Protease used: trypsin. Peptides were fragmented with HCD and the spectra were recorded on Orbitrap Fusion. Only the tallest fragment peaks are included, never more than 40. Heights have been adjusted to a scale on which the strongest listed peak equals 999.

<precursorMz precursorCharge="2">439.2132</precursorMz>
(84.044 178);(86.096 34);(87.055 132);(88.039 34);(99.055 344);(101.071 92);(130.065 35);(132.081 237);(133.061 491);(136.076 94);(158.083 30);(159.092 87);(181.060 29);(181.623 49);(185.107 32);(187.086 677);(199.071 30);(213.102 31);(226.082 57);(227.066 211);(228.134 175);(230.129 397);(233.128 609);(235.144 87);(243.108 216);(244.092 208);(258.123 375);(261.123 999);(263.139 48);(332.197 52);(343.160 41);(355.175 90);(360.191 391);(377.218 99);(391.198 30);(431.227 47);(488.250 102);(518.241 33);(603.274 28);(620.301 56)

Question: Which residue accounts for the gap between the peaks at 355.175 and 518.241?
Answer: The match is tyrosine (Y): gap 163.066, residue mass 163.063.

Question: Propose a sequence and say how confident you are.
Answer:
- AWPYVQN: secure

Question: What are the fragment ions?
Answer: 133.06 -> y_1+ | 261.12 -> y_2+ | 360.19 -> y_3+ | 620.30 -> y_5+ | 258.12 -> b_2+ | 355.18 -> b_3+ | 518.24 -> b_4+ | 243.11 -> y_2-H2O+ | 244.09 -> y_2-NH3+ | 343.16 -> y_3-NH3+ | 603.27 -> y_5-NH3+ | 230.13 -> a_2+ | 228.13 -> int. VQ | 235.14 -> int. YV-CO | 263.14 -> int. YV | 391.20 -> int. YVQ | 488.25 -> int. PYVQ | 84.04 -> imm Q-NH3 | 87.06 -> imm N | 101.07 -> imm Q | 136.08 -> imm Y | 159.09 -> imm W

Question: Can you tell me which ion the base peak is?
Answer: m/z 261.123 represents y_2+, namely the last 2 residues (QN), charge 1+.